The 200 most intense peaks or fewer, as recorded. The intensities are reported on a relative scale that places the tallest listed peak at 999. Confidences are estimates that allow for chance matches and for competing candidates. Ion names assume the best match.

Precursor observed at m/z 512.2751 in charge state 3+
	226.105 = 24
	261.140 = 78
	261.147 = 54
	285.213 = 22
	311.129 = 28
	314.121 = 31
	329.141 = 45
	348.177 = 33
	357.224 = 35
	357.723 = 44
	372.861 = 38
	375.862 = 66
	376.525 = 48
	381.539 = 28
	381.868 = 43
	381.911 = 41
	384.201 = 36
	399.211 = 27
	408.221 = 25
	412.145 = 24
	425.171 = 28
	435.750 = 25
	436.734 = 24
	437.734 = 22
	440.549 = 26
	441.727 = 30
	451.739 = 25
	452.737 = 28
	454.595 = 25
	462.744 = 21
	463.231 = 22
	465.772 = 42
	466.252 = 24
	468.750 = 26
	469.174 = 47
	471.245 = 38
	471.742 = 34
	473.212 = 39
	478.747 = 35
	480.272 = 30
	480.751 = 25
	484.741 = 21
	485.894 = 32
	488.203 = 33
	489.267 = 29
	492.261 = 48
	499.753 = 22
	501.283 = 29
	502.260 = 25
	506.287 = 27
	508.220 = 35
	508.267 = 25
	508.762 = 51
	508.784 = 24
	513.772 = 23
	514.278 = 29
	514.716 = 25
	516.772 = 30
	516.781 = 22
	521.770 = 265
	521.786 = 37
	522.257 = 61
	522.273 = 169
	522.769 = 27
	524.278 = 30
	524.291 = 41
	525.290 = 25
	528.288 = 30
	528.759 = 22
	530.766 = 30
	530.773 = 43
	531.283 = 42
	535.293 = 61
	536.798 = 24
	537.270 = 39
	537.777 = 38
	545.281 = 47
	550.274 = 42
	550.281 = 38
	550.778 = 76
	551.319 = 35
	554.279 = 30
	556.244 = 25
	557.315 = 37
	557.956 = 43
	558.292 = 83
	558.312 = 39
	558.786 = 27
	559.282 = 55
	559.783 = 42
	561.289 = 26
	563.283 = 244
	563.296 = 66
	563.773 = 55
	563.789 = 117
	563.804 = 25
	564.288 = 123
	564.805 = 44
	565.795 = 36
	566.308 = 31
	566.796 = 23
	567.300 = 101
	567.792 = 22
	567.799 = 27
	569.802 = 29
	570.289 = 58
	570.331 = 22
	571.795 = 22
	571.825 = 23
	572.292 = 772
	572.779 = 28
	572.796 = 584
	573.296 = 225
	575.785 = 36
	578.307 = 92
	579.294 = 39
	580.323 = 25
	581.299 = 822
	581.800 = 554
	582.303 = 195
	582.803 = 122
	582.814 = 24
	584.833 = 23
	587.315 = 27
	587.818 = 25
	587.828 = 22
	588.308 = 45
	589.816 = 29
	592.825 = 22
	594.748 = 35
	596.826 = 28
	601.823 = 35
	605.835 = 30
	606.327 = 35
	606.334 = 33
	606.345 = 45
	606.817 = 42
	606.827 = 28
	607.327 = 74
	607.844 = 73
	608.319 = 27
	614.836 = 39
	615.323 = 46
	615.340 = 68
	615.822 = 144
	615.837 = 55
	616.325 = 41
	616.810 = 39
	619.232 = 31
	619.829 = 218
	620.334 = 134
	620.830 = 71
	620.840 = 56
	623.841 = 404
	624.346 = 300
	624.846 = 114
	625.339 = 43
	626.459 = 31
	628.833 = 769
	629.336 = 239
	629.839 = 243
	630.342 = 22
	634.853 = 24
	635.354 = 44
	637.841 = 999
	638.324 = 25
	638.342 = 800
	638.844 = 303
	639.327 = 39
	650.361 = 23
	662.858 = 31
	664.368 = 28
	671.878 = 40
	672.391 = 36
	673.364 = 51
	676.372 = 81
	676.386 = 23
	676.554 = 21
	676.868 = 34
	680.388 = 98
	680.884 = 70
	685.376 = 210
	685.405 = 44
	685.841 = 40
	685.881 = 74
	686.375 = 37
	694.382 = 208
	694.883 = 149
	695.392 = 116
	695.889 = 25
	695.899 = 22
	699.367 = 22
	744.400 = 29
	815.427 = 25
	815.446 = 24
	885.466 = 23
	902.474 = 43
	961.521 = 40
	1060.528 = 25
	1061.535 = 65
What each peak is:
ion	m/z
b13++	637.841
b12++	581.299
b13++ M+1	638.342
b12-H2O++	572.292
b13-H2O++	628.833
b12-H2O++ M+1	572.796
b12++ M+1	581.800
b13++ M+2	638.844
b11-H2O++	521.770
b13-H2O++ M+2	629.839
b13-H2O++ M+1	629.336
b12-H2O++ M+2	573.296
b14-H2O++	685.376
b14++	694.382
b12++ M+2	582.303
b11-H2O++ M+1	522.273
b14++ M+1	694.883
b12++ M+3	582.803
b14-H2O++ M+1	685.881
y6-H2O	615.340
b11-NH3++	522.257
y2	261.147
b9	902.474
b11++	530.773
y5-H2O	558.312
b10-H2O++	471.245
b3	357.224
b10-H2O++ M+1	471.742
b7	744.400
int. TRKD	501.283
b12-NH3++	572.779
b8++	408.221
b9++	451.739
b8	815.446
b13-H2O++ M+3	630.342
Shortlist:
- VTRKDGSASGTTLLE - 0.90
Monoisotopic mass: 1533.7999 Da
Explained intensity: 52%
Bonds covered: 8 of 14
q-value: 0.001
Source protein: Elongation factor 1-alpha 1 (Eef1a1, P10126)
Protein positions: 216-230
Organism: Mus musculus
Observed mass: 1533.803 Da

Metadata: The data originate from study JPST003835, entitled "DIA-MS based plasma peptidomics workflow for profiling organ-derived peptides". Sample organism: Mus musculus. Experimental condition: material: pancreas; extract: endogenous peptide extract. The workflow contained no protease digestion step. Instrument used: timsTOF HT.